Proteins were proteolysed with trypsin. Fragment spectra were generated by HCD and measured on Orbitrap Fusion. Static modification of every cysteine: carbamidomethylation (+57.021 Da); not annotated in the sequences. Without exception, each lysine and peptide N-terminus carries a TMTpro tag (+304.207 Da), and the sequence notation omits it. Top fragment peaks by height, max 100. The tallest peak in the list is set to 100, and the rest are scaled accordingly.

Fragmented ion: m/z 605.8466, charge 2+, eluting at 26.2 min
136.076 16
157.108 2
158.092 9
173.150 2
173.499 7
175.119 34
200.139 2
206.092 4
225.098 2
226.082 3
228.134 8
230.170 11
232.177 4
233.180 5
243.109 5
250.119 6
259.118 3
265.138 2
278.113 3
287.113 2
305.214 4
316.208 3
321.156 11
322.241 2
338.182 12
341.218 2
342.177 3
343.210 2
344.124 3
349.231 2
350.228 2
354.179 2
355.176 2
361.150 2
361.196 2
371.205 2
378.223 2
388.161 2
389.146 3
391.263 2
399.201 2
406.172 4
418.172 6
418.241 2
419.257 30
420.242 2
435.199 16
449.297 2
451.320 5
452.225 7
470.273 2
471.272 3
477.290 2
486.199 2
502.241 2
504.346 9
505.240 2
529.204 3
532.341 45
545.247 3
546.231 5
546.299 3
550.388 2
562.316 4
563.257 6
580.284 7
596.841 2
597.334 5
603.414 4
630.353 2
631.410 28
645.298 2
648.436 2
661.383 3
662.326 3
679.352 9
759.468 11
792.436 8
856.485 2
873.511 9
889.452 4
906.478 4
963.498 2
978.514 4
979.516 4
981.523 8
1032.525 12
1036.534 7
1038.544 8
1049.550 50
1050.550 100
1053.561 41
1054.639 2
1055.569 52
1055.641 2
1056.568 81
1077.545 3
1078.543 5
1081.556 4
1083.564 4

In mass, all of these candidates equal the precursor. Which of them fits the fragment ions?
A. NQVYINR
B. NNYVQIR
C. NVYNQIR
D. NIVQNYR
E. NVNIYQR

Candidate D: NIVQNYR. In terms of matched b and y ions, the counts are 3 for A, 3 for B, 3 for C, 11 for D and 3 for E.

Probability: 99%
Assignments:
ion	m/z
b2	532.341
y1	175.119
b1	419.257
b3	631.410
Imm-Y	136.076
y3-NH3	435.199
y2	338.182
b4	759.468
y2-NH3	321.156
a2	504.346
y1-NH3	158.092
y5	679.352
b5	873.511
y6	792.436
y3	452.225
y4	580.284
y4-NH3	563.257
precursor-NH3++	597.334
whole tag	305.214
internal QNY	406.172
a3	603.414
internal VQN	342.177
y5-NH3	662.326
y1-H2O	157.108
internal VQNY	505.240
precursor-H2O++	596.841
internal IVQ	341.218
a1	391.263
b5-NH3	856.485